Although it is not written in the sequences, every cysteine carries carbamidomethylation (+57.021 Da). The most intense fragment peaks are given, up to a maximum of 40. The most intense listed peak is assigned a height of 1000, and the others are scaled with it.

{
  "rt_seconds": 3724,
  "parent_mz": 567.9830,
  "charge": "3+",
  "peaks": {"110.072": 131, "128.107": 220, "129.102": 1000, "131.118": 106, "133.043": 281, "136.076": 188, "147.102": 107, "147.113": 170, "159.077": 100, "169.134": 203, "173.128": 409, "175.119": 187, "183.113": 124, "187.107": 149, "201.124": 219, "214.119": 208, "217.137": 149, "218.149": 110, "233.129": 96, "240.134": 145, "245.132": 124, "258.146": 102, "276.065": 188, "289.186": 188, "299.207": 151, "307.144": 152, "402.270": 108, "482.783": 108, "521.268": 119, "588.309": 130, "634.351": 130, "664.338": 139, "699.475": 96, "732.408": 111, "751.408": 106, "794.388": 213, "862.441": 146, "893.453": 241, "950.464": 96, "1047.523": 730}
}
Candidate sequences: {"VTGVGLKPAGSATTTWR": "good"}
Mods: none | Precursor error: +3.6 ppm | Backbone bonds with an ion: 7 of 16 | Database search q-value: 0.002 | Protein match: Pherophorin domain-containing protein (CHLRE_17g717850v5, A0A2K3CQ34) | Protein positions: 515-531 | Protein's organism: Chlamydomonas reinhardtii | Order not fixed by the main ion series: V1-T2, V4-L6, A9-A12, T13-W16
Assigned peaks: 1047.523 -> y10, 173.128 -> a2, 201.124 -> b2, 214.119 -> int. GVG, 175.119 -> y1, 299.207 -> int. GLK, 240.134 -> b3-H2O, 664.338 -> y5, 588.309 -> y11²⁺, 183.113 -> b2-H2O, 751.408 -> y15²⁺, 258.146 -> b3, 950.464 -> y9

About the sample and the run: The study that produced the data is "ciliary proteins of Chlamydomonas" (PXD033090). Species sampled: Chlamydomonas reinhardtii. Sample conditions: strain: 21gr (CC-1690, mt+); genotype: wild type; material: cilia. Peptides were generated by digestion with trypsin. Precursors were fragmented using HCD; instrument: Q Exactive HF.